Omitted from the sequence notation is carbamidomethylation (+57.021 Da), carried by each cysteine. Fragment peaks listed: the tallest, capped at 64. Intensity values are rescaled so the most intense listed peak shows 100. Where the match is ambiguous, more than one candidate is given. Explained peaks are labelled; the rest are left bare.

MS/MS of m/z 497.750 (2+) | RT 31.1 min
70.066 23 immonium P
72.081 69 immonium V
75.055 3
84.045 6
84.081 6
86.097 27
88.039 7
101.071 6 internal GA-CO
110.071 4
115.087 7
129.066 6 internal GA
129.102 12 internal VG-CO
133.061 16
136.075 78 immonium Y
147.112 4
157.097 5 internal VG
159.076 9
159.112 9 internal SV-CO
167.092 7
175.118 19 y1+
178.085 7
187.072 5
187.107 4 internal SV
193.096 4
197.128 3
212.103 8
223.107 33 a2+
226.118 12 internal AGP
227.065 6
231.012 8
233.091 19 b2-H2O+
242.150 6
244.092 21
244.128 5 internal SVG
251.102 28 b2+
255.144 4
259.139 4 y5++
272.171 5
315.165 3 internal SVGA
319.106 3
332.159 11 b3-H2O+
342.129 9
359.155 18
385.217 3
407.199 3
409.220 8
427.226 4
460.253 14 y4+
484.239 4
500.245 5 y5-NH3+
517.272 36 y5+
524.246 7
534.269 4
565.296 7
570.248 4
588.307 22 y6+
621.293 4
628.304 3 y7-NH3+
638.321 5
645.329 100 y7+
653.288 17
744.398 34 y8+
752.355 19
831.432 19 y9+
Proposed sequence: YSVGAGPSTR
Confidence: secure, 99%
Formula: C42H67N13O15
Theoretical neutral mass: 993.4880 Da
Share of listed intensity explained: 66%
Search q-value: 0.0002
Measured neutral mass: 993.485 Da
Order not fixed by the main ion series: P7-T9

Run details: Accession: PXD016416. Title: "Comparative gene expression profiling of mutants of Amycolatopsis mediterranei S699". The analysed material came from Amycolatopsis mediterranei S699. Recorded for this sample: material: cells. The protease used was trypsin. The experiment used Q Exactive as its mass spectrometer.